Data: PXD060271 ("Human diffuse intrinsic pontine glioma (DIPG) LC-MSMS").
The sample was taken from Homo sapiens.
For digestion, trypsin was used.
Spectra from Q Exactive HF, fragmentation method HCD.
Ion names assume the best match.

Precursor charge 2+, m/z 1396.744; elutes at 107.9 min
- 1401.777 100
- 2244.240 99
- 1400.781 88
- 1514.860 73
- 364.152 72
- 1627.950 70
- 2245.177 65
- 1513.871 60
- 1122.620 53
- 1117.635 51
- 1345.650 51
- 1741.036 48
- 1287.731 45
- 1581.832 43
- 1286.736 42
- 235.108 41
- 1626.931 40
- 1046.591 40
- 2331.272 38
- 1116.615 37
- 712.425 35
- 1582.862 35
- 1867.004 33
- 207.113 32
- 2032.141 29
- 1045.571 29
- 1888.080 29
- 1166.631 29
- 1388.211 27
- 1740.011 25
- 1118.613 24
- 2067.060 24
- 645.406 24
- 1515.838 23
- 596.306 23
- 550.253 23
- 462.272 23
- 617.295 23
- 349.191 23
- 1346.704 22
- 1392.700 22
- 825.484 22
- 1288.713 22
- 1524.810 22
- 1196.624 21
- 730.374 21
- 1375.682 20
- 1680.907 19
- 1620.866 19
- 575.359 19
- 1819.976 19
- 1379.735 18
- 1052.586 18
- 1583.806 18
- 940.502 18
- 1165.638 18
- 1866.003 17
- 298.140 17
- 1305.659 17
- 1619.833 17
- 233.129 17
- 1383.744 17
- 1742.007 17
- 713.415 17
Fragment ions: 207.113 [a(2)], 235.108 [b(2)], 349.191 [y(3)], 364.152 [b(3)], 462.272 [y(4)], 550.253 [b(5)], 575.359 [y(5)], 617.295 [int. PDGSFL], 712.425 [y(6)], 1045.571 [y(9)], 1116.615 [y(10)], 1165.638 [y(22) 2+], 1286.736 [y(12)], 1287.731 [y(12) isotope], 1383.744 [y(13)-NH3], 1388.211 [precursor-NH3 2+], 1392.700 [b(13)], 1400.781 [y(13)], 1401.777 [y(13) isotope], 1513.871 [y(14)], 1626.931 [y(15)], 1740.011 [y(16)]
Interpretation: SFEVSPDGSFLLINGIAGYLHLLAMK
Estimated confidence: 0.99
Monoisotopic mass: 2791.4619 Da
Share of listed intensity explained: 39%
Bonds covered: 15 of 25
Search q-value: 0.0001
Source protein: U3 small nucleolar RNA-associated protein 18 homolog (UTP18, Q9Y5J1)
Protein positions: 346-371
Organism: Homo sapiens
Observed mass: 2791.473 Da
Residues whose order the peaks leave open: S1-F2, P6-F10, G15-I16, G18-L20, A24-K26